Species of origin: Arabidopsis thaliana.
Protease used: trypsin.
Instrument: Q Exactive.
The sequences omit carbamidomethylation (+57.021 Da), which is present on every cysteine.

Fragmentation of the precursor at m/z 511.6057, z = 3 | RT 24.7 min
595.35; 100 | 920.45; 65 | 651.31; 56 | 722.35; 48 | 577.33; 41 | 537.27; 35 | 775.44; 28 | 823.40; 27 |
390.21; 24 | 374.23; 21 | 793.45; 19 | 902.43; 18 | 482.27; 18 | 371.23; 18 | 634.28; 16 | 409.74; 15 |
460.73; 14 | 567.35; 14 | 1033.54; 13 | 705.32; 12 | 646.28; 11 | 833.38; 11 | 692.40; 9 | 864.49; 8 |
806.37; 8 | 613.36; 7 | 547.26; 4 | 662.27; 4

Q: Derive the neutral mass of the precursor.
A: That works out to 1531.795 Da: (m/z − 1.00728) × 3.

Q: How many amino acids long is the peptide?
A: 13 residues long.

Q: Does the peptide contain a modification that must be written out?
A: No reportable modification.

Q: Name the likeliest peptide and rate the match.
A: ELEKLPTANFDQK
Estimated confidence: confident, 99%

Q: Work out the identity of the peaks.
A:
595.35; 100 b5-H2O+ | 920.45; 65 y8+ | 651.31; 56 y5+ | 722.35; 48 y6+ | 577.33; 41 none | 537.27; 35 y4+ | 775.44; 28 none | 823.40; 27 y7+ |
390.21; 24 none | 374.23; 21 none | 793.45; 19 b7-H2O+ | 902.43; 18 y8-H2O+ | 482.27; 18 none | 371.23; 18 LEK internal | 634.28; 16 y5-NH3+ | 409.74; 15 none |
460.73; 14 y8++ | 567.35; 14 none | 1033.54; 13 y9+ | 705.32; 12 y6-NH3+ | 646.28; 11 PTANFD internal | 833.38; 11 none | 692.40; 9 b6-H2O+ | 864.49; 8 b8-H2O+ |
806.37; 8 y7-NH3+ | 613.36; 7 b5+ | 547.26; 4 none | 662.27; 4 none